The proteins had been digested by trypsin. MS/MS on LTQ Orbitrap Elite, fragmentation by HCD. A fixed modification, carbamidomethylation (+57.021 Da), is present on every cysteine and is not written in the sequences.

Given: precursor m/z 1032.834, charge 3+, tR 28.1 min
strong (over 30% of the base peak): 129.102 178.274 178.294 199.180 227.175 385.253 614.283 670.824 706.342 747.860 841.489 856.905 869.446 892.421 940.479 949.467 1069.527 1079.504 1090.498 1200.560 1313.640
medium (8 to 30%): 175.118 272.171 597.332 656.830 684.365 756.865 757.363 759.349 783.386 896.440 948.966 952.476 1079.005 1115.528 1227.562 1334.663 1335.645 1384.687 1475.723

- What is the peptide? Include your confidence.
  WRVSDDTVMHLATAEALMEAGQSPDLPR (confidence 99%)

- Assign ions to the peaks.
  b16++ = 892.42, b10++ = 614.28, b9+ = 1090.50, y11+ = 1200.56, y10+ = 1069.53, b17++ M+1 = 949.47, y9+ = 940.48, b15++ = 856.91, y8+ = 869.45, b13-H2O++ = 747.86, b12++ = 706.34, b11++ = 670.82, y3+ = 385.25, b19++ M+1 = 1079.50, y12+ = 1313.64, y14++ = 757.36, y5+ = 597.33, y2+ = 272.17, b17++ = 948.97, y6+ = 684.37, b14-H2O++ = 783.39, y1+ = 175.12, y13+ = 1384.69, b6+ = 759.35, b19++ = 1079.01, b10+ = 1227.56, b13++ = 756.87

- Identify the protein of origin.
  ADP-ribosylhydrolase ARH1 (Adprh, P54923), residues 56 to 83.

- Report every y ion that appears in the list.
  y1, y2, y3, y5, y6, y8, y9, y10, y11, y12, y13 and y14.